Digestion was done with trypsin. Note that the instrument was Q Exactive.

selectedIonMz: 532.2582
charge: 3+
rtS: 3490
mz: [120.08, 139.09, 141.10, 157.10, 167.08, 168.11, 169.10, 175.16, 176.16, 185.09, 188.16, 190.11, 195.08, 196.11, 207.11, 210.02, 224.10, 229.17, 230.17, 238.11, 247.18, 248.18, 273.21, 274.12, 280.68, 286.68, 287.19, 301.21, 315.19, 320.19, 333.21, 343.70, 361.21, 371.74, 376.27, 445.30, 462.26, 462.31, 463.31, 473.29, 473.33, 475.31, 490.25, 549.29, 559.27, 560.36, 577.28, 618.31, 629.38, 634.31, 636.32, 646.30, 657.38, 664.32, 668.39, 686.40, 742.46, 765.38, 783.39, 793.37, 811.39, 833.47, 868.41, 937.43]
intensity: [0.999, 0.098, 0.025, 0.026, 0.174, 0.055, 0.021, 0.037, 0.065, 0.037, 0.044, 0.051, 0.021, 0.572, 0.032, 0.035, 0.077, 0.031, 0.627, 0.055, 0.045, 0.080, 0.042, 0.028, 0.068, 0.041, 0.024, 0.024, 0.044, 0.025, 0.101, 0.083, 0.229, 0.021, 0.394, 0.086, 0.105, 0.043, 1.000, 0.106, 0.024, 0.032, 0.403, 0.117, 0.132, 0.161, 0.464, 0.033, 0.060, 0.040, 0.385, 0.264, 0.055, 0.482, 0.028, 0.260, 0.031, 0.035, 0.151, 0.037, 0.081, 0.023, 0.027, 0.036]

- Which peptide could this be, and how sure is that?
  (tmt)-MESSFGS(ph)PSK(tmt) [0.99]

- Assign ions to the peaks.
  120.08 = F immonium; 157.10 = PS-CO internal; 167.08 = PS-H2O internal; 185.09 = PS internal; 230.17 = intact tag; 280.68 = y3(2+); 315.19 = y4-H3PO4(2+); 333.21 = a1; 343.70 = y5-H3PO4(2+); 361.21 = b1; 376.27 = y1; 445.30 = y2-H2O; 462.26 = a2; 463.31 = y2; 490.25 = b2; 549.29 = a3; 559.27 = b3-H2O; 560.36 = y3; 577.28 = b3; 629.38 = y4-H3PO4; 636.32 = a4; 646.30 = b4-H2O; 664.32 = b4; 686.40 = y5-H3PO4; 783.39 = a5; 793.37 = b5-H2O; 811.39 = b5; 833.47 = y6-H3PO4; 868.41 = b6; 937.43 = b7-H3PO4

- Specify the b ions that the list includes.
  b1, b2, b3, b4, b5 and b6.

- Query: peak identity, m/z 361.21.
  m/z 361.21, ion b1, the first residue (M), charge 1+.

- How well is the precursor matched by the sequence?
  theoretical_mz=532.2578; error=+0.8 ppm.